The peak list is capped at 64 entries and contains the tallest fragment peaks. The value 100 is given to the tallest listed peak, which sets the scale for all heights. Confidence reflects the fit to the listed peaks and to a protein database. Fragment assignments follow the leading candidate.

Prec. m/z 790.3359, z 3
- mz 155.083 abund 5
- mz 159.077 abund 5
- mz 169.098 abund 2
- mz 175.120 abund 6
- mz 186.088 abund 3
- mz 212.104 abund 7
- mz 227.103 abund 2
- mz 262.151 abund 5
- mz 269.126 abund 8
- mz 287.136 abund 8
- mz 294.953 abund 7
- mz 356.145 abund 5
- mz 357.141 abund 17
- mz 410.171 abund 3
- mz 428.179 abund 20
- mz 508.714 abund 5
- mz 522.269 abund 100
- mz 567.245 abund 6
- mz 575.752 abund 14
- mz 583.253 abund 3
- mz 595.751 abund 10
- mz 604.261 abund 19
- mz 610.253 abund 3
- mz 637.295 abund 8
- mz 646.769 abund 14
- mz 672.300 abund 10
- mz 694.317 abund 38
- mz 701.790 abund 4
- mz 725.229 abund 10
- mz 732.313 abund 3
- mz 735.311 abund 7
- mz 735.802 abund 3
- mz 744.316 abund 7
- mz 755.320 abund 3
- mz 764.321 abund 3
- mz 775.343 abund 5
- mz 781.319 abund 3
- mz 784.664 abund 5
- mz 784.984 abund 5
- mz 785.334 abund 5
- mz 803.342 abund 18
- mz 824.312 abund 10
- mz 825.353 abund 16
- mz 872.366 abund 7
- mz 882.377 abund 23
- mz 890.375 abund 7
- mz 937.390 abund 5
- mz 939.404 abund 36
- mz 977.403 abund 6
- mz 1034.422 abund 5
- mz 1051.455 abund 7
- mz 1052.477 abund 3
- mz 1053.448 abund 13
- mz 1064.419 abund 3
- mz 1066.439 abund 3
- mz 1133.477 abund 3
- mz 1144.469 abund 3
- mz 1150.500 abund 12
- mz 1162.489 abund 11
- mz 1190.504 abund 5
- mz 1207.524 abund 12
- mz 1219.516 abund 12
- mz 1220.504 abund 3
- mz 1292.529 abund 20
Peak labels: y1 +R = 175.120; y2 +S = 262.151; y4 +PY = 522.269; y5 +D = 637.295; y6 +G = 694.317; y7 +M = 825.353; y8 +G = 882.377; y9 +G = 939.404; y10 +N = 1053.448; y11 +P = 1150.500; y11++ = 575.752; y12 +G = 1207.524; y12++ = 604.261; b2 +AP = 169.098; b5 +GSD = 428.179; b7 +PF = 672.300; b8 +M = 803.342; b9 +S = 890.375; b10 +S = 977.403; b11 +G = 1034.422; b12 +Q = 1162.489; b13 +G = 1219.516; y11-NH3 = 1133.477; y11-NH3++ = 567.245; y12-NH3 = 1190.504; y12-NH3++ = 595.751; b5-H2O = 410.171; b8-H2O = 785.334; b9-H2O = 872.366; b12-H2O = 1144.469; a8 = 775.343; parent-NH3+++ = 784.664; internal-PG = 155.083; internal-GQ = 186.088; internal-PN = 212.104; internal-GPN = 269.126; internal-PGSD = 357.141
Possible sequences:
- APGSDPFMSSGQGPNGGMGDPYSR | almost certain, 99%
Elemental formula: C98H145N29O36S2 | Error: +0.4 ppm | Explained intensity: 76% | Source protein: AT-rich interactive domain-containing protein 1A (ARID1A, O14497) | Species: Homo sapiens | Precursor neutral mass: 2367.986 Da | Order taken from the database: A1-P2, G3-D5, P6-F7, P21-Y22

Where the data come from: The sample was taken from Homo sapiens. Peptides were produced with trypsin as the protease. Peptides were fragmented with HCD.